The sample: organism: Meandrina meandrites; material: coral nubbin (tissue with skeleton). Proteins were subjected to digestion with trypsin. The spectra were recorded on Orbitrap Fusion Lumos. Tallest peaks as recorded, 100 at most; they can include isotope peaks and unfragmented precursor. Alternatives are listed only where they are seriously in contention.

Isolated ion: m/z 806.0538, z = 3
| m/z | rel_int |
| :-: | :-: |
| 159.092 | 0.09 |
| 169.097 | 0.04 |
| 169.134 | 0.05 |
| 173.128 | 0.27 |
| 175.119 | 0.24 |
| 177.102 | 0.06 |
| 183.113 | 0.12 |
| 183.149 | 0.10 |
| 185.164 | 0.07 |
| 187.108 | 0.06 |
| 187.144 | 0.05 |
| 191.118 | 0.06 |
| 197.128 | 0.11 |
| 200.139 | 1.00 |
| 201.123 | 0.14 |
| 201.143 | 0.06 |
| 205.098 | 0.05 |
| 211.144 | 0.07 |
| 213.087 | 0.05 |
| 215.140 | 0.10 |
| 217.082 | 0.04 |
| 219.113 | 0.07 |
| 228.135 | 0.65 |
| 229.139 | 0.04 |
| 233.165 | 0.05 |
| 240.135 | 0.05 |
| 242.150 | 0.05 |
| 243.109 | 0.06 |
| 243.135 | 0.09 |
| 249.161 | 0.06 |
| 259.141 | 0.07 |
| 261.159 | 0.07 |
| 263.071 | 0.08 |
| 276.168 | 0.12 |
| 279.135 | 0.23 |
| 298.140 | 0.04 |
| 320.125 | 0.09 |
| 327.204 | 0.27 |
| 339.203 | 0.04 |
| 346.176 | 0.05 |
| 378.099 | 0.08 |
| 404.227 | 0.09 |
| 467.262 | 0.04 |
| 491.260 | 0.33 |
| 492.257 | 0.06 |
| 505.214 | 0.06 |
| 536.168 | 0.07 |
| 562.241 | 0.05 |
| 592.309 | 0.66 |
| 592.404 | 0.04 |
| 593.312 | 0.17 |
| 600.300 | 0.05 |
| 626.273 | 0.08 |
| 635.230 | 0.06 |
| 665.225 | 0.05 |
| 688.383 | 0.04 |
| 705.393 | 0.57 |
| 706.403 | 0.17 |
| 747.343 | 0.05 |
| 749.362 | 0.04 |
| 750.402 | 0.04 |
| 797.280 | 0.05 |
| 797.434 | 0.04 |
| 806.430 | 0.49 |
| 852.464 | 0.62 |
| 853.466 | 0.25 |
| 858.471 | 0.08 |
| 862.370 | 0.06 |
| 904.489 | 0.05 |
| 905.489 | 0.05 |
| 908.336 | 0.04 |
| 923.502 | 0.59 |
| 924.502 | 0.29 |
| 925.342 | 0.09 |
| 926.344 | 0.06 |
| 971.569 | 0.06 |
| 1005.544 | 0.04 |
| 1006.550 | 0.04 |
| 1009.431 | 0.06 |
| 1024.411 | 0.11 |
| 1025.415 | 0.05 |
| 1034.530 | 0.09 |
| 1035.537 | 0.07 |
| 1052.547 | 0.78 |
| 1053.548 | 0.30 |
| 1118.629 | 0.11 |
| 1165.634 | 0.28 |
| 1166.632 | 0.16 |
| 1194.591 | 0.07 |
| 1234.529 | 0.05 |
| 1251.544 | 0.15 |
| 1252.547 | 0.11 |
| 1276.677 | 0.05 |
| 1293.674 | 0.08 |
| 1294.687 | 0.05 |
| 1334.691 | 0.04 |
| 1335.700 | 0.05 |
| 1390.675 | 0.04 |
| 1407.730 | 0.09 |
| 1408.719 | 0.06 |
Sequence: NIVSADM(+15.99)DFNQLEAFLTSQTR (confidence 99%)
Mods: oxidation on M7
Chemical formula: C103H162N28O37S
Theoretical neutral mass: 2415.1376 Da
Error: +0.8 ppm
Intensity explained: 70%
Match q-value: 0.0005
Assignments: 169.097 internal VS-H2O | 175.119 y1 | 187.108 internal VS | 187.144 internal LT-CO | 191.118 internal AF-CO | 197.128 internal LT-H2O | 200.139 a2 | 201.143 a2 isotope | 215.140 internal LT | 219.113 internal AF | 228.135 b2 | 229.139 b2 isotope | 242.150 internal QL | 243.109 internal NQ | 243.135 internal LE | 259.141 y2-NH3 | 263.071 internal DM(+15.99) | 276.168 y2 | 327.204 b3 | 378.099 internal DM(+15.99)D | 404.227 y3 | 467.262 b5-H2O | 491.260 y4 | 592.309 y5 | 593.312 y5 isotope | 600.300 b6 | 705.393 y6 | 706.403 y6 isotope | 747.343 b7 | 852.464 y7 | 853.466 y7 isotope | 862.370 b8 | 923.502 y8 | 924.502 y8 isotope | 1009.431 b9 | 1034.530 y9-H2O | 1035.537 y9-H2O isotope | 1052.547 y9 | 1053.548 y9 isotope | 1165.634 y10 | 1166.632 y10 isotope | 1234.529 b11-NH3 | 1251.544 b11 | 1252.547 b11 isotope | 1276.677 y11-NH3 | 1293.674 y11 | 1294.687 y11 isotope | 1407.730 y12